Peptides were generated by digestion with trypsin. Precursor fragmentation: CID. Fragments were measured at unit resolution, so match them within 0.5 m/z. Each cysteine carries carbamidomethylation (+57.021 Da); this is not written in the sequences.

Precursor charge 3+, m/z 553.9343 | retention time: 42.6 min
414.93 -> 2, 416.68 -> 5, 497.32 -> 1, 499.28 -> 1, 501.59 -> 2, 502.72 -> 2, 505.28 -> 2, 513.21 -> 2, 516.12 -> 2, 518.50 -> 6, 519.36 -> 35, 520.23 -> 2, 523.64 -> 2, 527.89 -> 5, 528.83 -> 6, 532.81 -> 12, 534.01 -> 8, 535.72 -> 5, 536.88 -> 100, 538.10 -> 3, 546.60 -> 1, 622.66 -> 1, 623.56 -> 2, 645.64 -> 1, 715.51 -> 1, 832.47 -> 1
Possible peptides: no reliable match
Precursor neutral mass: 1658.781 Da